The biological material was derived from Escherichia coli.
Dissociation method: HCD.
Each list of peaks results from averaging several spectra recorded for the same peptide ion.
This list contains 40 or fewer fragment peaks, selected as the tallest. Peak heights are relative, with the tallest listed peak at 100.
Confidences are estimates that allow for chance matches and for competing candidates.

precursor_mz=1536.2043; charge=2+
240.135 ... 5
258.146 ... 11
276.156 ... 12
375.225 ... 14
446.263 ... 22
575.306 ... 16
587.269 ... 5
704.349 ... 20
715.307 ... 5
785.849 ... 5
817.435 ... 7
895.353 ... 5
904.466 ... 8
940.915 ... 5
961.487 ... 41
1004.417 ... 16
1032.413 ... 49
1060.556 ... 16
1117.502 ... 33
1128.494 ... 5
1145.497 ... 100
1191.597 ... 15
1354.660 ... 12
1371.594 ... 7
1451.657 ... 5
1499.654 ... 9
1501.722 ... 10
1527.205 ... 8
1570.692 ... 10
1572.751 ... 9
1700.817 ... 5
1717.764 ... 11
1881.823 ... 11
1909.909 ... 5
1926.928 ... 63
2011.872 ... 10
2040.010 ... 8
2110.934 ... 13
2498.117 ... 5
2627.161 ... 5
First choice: GIMEGEYDHLPEQAFYMVGSIEEAVEK
ID confidence: 99%
Monoisotopic mass: 3070.3940 Da; Matched intensity: 91%; Cleavages seen: 17 of 26; Protein match: ATP synthase subunit beta (atpD, P0ABB4); Protein's organism: Escherichia coli; Order taken from the database: G1-D8, P11-E12, E26-K27
Peak annotations:
m/z 258.146: y2-H2O
m/z 276.156: y2
m/z 375.225: y3
m/z 446.263: y4
m/z 575.306: y5
m/z 704.349: y6
m/z 785.849: b14++
m/z 817.435: y7
m/z 895.353: b8
m/z 904.466: y8
m/z 940.915: b16++
m/z 961.487: y9
m/z 1004.417: a9
m/z 1032.413: b9
m/z 1060.556: y10
m/z 1117.502: a10
m/z 1145.497: b10
m/z 1191.597: y11
m/z 1354.660: y12
m/z 1371.594: b12
m/z 1499.654: b13
m/z 1501.722: y13
m/z 1527.205: precursor-H2O++
m/z 1570.692: b14
m/z 1700.817: y15
m/z 1717.764: b15
m/z 1909.909: y17-NH3
m/z 1926.928: y17
m/z 2011.872: b17
m/z 2040.010: y18
m/z 2110.934: b18